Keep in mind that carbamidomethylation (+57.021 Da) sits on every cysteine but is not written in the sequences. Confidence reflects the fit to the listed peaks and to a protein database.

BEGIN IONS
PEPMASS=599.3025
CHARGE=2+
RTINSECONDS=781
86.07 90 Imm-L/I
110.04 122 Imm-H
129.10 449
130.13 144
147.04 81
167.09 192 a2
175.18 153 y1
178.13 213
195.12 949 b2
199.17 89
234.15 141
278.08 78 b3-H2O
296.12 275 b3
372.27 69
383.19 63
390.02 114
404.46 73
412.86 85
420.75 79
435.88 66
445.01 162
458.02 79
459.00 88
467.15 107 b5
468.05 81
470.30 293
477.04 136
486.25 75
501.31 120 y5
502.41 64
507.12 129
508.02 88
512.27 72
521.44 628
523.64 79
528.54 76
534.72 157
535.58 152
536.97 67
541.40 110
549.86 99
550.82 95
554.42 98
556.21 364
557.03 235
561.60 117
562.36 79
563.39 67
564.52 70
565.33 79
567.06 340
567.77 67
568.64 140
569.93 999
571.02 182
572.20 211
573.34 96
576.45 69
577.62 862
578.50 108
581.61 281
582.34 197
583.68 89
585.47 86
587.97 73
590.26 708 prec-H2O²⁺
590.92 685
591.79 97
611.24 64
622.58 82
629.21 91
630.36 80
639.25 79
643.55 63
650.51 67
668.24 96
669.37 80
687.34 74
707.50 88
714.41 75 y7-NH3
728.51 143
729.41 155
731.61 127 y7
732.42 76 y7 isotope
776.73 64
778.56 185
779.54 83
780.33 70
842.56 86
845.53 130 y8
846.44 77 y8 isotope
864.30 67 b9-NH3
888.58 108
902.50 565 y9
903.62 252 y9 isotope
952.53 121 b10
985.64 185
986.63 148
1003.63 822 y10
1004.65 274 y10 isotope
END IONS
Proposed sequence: GHTGNTEIAAAR
Probability: 99%
PTMs: none; Share of listed intensity explained: 31%; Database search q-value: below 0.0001; Source protein: Uncharacterized protein (TGME49_262933, S8GMC0)

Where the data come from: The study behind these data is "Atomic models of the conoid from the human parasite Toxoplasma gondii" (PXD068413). Organism(s): Toxoplasma gondii. Proteins were cut into peptides with trypsin. Measured on Orbitrap Eclipse. MS2 resolution: low (0.5 m/z tolerance).